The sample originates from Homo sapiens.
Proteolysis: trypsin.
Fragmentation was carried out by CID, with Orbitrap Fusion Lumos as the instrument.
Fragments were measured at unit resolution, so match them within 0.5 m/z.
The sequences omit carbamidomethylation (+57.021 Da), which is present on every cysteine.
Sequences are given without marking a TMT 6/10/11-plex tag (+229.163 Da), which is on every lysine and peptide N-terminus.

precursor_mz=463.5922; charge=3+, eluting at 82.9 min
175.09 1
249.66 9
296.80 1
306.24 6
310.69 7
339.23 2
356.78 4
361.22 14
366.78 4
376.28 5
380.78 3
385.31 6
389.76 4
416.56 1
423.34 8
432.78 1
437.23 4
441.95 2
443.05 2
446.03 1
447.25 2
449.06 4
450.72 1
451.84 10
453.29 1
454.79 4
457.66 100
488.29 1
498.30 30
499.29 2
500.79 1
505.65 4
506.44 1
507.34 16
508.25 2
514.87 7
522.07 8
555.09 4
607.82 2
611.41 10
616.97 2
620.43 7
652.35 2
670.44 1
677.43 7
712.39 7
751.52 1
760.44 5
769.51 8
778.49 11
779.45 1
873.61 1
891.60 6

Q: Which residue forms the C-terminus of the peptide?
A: Arginine, i.e. R.

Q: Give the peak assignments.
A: y3^2 at 249.66; y4^2 at 306.24; b4^2 at 339.23; y5^2 at 356.78; y2 at 361.22; y6-H2O^2 at 376.28; b5-H2O^2 at 380.78; y6^2 at 385.31; b5^2 at 389.76; precursor-H2O^3 at 457.66; y3 at 498.30; y3 13C at 499.29; b2 at 507.34; b2 13C at 508.25; b7^2 at 514.87; b8^2 at 607.82; y4 at 611.41; b3 at 620.43; b4 at 677.43; y5 at 712.39; b5-H2O at 760.44; y6 at 769.51; b5 at 778.49; b5 13C at 779.45; b6 at 891.60

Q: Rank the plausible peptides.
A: YNLGTIHWR
Probability correct: 99%

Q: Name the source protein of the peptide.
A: Tonsoku-like protein (TONSL, Q96HA7), residues 206 to 214.

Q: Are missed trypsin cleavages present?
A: No.

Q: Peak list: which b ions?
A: b2, b3, b4, b5, b6, b7 and b8.

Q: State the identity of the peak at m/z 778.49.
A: m/z 778.49, ion b5, the first 5 residues (YNLGT), charge 1+.